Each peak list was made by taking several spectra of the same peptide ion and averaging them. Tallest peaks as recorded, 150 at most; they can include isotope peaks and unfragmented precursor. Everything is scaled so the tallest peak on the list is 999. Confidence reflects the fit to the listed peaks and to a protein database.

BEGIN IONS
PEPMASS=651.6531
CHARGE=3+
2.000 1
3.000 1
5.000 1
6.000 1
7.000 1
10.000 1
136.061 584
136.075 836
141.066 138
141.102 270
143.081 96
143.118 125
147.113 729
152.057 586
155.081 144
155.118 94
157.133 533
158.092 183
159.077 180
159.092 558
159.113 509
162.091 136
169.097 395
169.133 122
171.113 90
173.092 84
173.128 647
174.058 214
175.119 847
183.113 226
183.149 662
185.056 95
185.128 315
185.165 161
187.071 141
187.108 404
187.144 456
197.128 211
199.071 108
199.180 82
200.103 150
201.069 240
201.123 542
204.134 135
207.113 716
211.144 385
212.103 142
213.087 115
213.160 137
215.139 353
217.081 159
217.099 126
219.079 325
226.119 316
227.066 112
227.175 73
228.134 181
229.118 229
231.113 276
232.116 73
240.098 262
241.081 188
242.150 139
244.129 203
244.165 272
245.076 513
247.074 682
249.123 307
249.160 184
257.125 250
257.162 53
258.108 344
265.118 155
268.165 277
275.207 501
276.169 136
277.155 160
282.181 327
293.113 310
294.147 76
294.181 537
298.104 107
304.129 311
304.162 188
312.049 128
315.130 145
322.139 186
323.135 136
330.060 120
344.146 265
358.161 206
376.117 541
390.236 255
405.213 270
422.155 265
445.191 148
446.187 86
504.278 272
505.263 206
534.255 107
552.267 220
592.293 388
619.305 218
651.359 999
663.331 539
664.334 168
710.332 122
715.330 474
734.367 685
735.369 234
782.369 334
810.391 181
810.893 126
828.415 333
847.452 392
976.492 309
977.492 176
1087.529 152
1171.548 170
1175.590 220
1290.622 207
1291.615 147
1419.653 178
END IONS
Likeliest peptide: VSFSLEDAQELAASDDKK
Confidence: 99%
Mods: none
Chemical formula: C83H133N21O33
Calculated monoisotopic mass: 1951.9375 Da
Residues whose order the peaks leave open: V1-S2, S4-L5, A8-Q9
Fragment assignments: 147.113: y1 | 159.113: a2 | 169.097: b2-18 | 187.108: b2 | 244.129: y4-18^2 | 275.207: y2 | 304.129: int SFS-18 | 315.130: int DAQ | 322.139: int SFS | 358.161: int LED | 390.236: y3 | 445.191: int SLED | 446.187: int SDDK | 505.263: y4 | 592.293: y5 | 663.331: b6 | 664.334: b6 iso1 | 710.332: y13^2 | 734.367: y7 | 735.369: y7 iso1 | 810.391: y15^2 | 810.893: y15^2 iso1 | 847.452: y8 | 976.492: y9 | 977.492: y9 iso1 | 1087.529: y10-17 | 1175.590: y11 | 1290.622: b12 | 1291.615: b12 iso1 | 1419.653: y13

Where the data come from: The biological material was derived from Escherichia coli. Acquired with HCD fragmentation.